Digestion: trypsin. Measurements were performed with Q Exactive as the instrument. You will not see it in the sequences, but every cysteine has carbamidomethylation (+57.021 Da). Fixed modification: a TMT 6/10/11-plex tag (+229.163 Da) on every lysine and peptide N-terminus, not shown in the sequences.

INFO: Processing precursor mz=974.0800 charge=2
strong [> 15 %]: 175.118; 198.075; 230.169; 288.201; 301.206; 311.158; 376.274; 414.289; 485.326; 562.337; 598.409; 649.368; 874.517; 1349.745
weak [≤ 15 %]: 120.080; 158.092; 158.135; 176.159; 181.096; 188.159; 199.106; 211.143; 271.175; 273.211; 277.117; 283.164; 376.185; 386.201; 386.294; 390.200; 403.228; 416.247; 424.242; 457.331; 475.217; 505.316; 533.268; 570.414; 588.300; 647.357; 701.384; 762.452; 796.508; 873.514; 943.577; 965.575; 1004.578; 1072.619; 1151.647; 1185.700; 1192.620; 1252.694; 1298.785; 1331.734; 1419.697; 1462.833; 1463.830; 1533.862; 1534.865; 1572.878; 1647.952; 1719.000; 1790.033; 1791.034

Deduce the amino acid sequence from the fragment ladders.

Precursor: m/z 974.0800; charge: 2+; neutral mass: 1946.145 Da.

y series, C-terminal end first, starting from the mass of water plus a proton (19.018):
y1 376.274: +357.256 = K(+229.16)
y2 505.316: +129.042 = E
y3 562.337: +57.021 = G
y4 649.368: +87.031 = S
y5 762.452: +113.084 = L/I
y7 1004.578: +242.126 = a gap that may be E + L/I (this step gives no order)
y8 1151.647: +147.069 = F
y9 1252.694: +101.047 = T
y10 1349.745: +97.051 = P
y11 1462.833: +113.088 = L/I
y12 1533.862: +71.029 = A
What remains between the final y ion and the whole peptide (MH+)? 413.29 = a gap that may be A + L/I, after taking off the terminal +229.16 (this step gives no order)

b ions in order from the N-terminus, measured from a proton (1.007):
b1 301.206: +300.199 = A with the terminal +229.16
b2 414.289: +113.083 = L/I
b3 485.326: +71.037 = A
b4 598.409: +113.083 = L/I
b6 796.508: +198.099 = a gap that may be P + T (this step gives no order)
b7 943.577: +147.069 = F
b8 1072.619: +129.042 = E
b9 1185.700: +113.081 = L/I
b10 1298.785: +113.085 = L/I

ALALPTFEILSGEK is the matched peptide, and its calculated mass is 1946.149 Da. Telling L from I takes more than these masses.

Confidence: firm
Interpreted peaks: 376.27 y1 +K | 505.32 y2 +E | 562.34 y3 +G | 649.37 y4 +S | 762.45 y5 +L | 1004.58 y7 +EI | 1151.65 y8 +F | 1252.69 y9 +T | 1349.75 y10 +P | 1462.83 y11 +L | 1533.86 y12 +A | 301.21 b1 +A | 414.29 b2 +L | 485.33 b3 +A | 598.41 b4 +L | 796.51 b6 +PT | 943.58 b7 +F | 1072.62 b8 +E | 1185.70 b9 +I | 1298.79 b10 +L | 1331.73 y10-18 | 273.21 a1 | 386.29 a2 | 457.33 a3 | 570.41 a4 | 181.10 internal-PT-18 | 199.11 internal-PT | 211.14 internal-LP | 277.12 internal-FE | 390.20 internal-FEI | 475.22 internal-PTFE | 588.30 internal-PTFEI | 701.38 internal-PTFEIL | 120.08 imm F | 230.17 tag ion